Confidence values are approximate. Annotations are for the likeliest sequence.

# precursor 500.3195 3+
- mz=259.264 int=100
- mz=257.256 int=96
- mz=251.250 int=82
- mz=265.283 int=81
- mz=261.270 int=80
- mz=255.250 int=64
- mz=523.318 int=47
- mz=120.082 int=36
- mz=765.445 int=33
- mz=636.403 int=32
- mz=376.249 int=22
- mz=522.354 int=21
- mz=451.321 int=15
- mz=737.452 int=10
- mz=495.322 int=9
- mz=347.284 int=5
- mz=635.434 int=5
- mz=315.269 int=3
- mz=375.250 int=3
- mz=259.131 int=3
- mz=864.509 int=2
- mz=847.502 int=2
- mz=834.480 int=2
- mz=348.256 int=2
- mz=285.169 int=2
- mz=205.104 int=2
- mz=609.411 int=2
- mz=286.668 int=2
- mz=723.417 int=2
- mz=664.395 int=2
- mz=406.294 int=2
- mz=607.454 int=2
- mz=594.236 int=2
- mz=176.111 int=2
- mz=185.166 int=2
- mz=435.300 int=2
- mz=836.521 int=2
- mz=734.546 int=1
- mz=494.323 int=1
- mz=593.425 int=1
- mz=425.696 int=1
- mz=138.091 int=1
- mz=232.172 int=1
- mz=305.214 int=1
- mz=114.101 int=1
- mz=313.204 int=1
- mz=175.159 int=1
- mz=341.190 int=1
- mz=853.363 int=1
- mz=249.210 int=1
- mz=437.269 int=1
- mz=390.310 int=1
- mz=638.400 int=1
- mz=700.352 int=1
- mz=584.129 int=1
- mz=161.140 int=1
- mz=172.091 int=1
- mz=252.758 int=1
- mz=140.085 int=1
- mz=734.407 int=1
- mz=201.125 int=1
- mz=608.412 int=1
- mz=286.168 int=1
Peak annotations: 451.321 (y1 +K[TMTpro]) | 522.354 (y2 +A) | 635.434 (y3 +L) | 376.249 (b1 +[TMTpro]-A) | 523.318 (b2 +F) | 636.403 (b3 +L) | 765.445 (b4 +E) | 864.509 (b5 +V) | 348.256 (a1) | 495.322 (a2) | 608.412 (a3) | 737.452 (a4) | 836.521 (a5) | 494.323 (parent-H2O³⁺) | 120.082 (imm(F)) | 305.214 (tag ion)
Suggested sequence: [TMTpro]-AFLEVLAK[TMTpro]
P(correct): 99%
Alternatives: none
Mods: a TMTpro tag on the N-terminus and a TMTpro tag on K8
Mass error: -3.3 ppm
Explained intensity: 30%
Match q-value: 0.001
Neutral mass: 1497.937 Da
Stretches of unproven order: none

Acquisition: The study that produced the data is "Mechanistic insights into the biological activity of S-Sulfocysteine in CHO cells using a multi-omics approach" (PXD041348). This sample is of Cricetulus griseus origin. Sample conditions: run type: fraction series; strain: CHO-K1 GS; material: cells; extract: tryptic peptides, high pH reversed-phase fraction; fraction: fraction 4. Digestion enzyme: trypsin. Run on timsTOF Pro.